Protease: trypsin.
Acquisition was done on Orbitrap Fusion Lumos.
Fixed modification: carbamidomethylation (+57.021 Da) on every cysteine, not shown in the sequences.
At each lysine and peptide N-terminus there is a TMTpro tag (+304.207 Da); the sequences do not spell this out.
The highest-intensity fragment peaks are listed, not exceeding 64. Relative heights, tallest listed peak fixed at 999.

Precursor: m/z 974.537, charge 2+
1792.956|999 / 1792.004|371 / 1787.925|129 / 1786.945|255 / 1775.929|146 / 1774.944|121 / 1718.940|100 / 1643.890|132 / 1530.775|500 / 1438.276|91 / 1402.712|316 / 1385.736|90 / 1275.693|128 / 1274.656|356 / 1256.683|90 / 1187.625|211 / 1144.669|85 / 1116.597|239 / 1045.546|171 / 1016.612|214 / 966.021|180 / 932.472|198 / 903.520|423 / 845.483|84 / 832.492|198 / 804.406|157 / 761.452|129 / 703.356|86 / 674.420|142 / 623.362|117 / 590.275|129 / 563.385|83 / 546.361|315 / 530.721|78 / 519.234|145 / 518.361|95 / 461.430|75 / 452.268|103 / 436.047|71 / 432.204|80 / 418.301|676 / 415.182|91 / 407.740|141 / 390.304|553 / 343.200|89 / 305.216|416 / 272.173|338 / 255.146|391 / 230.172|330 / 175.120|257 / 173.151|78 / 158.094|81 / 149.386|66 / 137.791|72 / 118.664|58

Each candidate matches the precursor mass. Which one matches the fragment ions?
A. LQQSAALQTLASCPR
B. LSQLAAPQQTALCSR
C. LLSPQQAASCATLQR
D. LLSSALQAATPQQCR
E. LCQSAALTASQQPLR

A, i.e. LQQSAALQTLASCPR. Match counts for b and y ions: 22 for A, 3 for B, 3 for C, 3 for D and 3 for E.

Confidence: confident
Fragment annotation:
418.301 b1
390.304 a1
1530.775 y14
903.520 b6
305.216 cleaved tag
255.146 y2-NH3
1274.656 y12
272.173 y2
1402.712 y13
546.361 b2
175.120 y1
1116.597 y10
1016.612 b7
1187.625 y11
932.472 y8
832.492 b5
966.021 parent-NH3(2+)
1045.546 y9
804.406 y7
519.234 y4
674.420 b3
590.275 y5
761.452 b4
518.361 a2
415.182 y3-NH3
343.200 int(LQT)
703.356 y6
1144.669 b8
158.094 y1-NH3
432.204 y3